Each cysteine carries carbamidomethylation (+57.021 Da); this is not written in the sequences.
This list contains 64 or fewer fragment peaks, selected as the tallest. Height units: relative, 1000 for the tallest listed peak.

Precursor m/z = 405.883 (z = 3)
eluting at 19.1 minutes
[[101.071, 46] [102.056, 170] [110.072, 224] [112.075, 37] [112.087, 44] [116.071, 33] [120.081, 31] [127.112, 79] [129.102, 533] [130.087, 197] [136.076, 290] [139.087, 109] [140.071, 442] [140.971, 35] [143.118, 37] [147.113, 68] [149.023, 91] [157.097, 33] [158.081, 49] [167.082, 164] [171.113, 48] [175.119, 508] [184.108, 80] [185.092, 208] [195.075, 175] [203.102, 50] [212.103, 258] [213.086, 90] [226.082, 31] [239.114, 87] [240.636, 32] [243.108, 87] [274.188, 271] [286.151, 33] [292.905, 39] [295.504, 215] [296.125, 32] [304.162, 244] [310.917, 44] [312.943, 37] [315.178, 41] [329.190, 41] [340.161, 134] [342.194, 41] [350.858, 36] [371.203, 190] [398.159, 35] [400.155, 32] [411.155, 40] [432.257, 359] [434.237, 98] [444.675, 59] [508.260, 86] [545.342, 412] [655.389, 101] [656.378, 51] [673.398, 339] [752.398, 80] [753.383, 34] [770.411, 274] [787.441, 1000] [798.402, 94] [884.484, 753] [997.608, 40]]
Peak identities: y6 787.441; y1 175.119; y4 545.342; y3 432.257; y5 673.398; y6-17 770.411; int PN 212.103; y2 304.162; y7^3 295.504; a1 102.056; int PNQ 340.161; y5-18 655.389; y7-17^2 434.237; b2-18 213.086; int NQ 243.108; int PN-28 184.108; y5-17 656.378; a2 203.102; Q immonium 101.071; R-17 immonium 112.087; y2-18 286.151
Proposed sequence: ETTPNQLKER (0.99)
Share of listed intensity explained: 48%
Bond coverage: 7 of 9
Order not fixed by the main ion series: E1-T3

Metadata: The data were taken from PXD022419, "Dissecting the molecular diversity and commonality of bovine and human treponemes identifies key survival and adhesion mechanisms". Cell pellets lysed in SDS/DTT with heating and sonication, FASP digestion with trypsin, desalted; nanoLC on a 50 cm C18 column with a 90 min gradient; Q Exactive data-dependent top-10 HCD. Conditions of this sample: material: cell pellet. Enzymatic digestion was performed using trypsin. The mass spectrometer was Q Exactive.